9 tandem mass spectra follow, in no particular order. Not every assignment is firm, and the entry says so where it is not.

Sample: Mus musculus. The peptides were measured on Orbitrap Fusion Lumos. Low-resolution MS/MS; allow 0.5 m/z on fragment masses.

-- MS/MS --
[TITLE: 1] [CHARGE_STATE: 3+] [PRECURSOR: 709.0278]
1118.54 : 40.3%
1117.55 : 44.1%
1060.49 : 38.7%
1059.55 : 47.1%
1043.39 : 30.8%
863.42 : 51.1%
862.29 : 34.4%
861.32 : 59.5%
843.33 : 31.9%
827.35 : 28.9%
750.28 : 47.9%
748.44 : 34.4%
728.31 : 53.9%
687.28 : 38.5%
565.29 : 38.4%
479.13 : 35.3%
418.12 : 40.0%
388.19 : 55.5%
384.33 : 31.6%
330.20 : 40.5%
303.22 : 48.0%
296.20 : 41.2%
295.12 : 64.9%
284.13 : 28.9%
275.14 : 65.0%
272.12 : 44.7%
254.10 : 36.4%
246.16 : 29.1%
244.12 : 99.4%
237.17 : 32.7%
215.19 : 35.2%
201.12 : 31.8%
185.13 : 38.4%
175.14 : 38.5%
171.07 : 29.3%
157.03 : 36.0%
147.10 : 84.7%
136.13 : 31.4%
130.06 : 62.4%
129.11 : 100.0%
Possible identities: no peptide assigned

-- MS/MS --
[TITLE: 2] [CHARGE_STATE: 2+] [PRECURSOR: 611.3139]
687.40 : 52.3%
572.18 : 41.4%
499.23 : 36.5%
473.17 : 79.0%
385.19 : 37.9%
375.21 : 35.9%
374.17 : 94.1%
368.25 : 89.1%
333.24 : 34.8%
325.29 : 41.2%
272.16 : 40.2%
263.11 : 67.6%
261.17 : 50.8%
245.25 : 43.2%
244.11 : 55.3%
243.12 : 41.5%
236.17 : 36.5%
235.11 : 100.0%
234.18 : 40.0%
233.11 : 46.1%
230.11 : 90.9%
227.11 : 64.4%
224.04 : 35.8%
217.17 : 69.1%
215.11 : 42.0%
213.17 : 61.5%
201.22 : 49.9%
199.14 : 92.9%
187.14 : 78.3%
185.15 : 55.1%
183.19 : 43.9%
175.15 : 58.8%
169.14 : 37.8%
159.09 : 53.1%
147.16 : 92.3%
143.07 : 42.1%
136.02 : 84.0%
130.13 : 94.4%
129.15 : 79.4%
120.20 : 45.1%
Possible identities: no reliable match

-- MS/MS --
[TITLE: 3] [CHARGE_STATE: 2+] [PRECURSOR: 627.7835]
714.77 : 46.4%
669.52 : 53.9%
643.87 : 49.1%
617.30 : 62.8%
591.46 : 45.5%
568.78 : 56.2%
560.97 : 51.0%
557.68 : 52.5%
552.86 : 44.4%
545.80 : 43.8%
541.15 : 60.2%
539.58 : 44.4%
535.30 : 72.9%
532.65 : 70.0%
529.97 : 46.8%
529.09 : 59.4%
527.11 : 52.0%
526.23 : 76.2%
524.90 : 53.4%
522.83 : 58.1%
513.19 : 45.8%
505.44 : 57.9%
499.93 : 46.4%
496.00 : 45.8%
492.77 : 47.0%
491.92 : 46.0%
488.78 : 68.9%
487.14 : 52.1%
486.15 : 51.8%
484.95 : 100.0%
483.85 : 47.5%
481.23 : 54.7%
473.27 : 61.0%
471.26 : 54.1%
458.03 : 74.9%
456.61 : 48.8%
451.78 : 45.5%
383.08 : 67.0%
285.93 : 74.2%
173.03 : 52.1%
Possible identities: unidentified

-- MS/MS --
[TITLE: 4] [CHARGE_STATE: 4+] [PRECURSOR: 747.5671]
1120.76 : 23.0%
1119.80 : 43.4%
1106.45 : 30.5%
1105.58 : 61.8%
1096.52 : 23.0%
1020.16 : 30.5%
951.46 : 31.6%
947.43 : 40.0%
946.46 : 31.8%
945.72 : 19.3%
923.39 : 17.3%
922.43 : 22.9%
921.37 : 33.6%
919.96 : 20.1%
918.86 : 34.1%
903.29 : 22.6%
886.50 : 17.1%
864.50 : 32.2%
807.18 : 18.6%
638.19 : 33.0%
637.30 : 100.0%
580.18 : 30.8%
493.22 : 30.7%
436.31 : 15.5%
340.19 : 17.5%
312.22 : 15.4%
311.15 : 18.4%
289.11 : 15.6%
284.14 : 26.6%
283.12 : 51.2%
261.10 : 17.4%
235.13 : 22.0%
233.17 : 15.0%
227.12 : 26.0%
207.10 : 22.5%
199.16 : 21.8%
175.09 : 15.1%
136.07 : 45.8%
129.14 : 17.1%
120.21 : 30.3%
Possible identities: none found

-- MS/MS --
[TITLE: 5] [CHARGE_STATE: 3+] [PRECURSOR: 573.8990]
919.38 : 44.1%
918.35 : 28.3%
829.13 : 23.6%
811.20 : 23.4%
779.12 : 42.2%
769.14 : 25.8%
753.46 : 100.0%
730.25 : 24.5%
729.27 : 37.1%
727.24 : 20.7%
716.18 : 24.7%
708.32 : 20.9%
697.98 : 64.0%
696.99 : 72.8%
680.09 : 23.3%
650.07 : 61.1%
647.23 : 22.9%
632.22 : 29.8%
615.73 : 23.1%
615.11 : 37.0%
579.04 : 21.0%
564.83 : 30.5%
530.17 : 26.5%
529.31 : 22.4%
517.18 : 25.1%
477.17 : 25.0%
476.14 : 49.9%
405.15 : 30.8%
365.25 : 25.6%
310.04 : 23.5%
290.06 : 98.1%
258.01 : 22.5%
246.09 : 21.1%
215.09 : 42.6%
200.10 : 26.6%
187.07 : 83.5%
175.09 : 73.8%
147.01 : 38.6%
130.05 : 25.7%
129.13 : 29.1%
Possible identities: none found

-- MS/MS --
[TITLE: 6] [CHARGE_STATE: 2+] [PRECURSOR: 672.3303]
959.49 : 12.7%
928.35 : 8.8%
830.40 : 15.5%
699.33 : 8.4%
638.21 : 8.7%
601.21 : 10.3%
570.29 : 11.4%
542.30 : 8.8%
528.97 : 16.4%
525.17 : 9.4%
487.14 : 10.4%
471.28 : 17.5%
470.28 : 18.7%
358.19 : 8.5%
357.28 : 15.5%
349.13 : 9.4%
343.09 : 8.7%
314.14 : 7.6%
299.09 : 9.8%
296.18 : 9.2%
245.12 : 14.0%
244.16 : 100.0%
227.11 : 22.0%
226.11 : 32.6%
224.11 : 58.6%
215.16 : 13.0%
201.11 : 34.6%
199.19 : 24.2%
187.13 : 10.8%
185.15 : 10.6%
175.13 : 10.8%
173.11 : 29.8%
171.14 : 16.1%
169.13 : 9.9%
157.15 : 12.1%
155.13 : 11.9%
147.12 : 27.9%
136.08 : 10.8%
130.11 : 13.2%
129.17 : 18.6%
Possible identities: no reliable match

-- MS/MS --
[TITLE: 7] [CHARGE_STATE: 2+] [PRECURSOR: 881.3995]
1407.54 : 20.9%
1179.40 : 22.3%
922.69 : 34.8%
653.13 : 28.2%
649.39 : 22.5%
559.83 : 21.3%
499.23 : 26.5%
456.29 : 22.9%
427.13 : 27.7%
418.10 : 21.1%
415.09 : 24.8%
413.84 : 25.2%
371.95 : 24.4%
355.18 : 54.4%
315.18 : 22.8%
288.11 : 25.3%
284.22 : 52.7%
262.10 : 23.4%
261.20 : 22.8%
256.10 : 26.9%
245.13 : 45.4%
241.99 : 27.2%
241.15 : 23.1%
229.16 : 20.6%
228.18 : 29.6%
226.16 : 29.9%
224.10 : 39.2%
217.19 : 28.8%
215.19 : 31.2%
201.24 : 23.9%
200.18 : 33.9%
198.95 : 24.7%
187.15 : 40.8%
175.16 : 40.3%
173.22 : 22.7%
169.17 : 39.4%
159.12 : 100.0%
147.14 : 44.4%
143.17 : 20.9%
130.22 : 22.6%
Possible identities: none found

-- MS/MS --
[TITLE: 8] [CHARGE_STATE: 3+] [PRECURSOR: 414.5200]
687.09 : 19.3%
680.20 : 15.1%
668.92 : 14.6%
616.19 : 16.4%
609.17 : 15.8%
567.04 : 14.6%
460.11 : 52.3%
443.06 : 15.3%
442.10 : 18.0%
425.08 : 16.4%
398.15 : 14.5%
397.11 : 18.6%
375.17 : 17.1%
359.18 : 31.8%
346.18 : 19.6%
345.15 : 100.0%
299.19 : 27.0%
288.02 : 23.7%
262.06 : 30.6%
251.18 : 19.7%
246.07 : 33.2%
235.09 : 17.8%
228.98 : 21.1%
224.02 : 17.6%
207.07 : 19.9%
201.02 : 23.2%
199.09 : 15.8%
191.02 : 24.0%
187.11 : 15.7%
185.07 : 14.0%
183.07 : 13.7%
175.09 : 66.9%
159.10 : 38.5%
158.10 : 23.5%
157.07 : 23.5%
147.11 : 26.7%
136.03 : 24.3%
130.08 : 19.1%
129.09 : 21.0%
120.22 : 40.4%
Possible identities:
* EGWT(+79.97)VQDVAR selected as M+1	99%
Interpreted peaks:
mz,ion
345.15,y3
175.09,y1
460.11,y4
159.10,Imm-W
246.07,y2
157.07,y1-H2O
187.11,b2 or b3^2

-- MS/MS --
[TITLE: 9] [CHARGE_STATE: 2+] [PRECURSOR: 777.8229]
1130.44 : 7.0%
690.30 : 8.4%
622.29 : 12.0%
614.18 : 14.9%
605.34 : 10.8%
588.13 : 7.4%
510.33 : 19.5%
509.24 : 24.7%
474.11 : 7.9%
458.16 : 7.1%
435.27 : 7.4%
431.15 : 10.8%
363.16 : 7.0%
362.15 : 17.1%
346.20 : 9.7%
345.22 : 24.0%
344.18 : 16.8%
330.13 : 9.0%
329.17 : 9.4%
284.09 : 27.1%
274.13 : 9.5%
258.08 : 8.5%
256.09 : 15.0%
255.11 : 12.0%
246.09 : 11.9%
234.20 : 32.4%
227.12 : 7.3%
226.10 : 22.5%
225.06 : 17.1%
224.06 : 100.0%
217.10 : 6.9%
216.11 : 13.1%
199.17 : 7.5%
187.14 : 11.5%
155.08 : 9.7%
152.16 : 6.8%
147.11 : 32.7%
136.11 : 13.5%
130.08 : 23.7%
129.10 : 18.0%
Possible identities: unassigned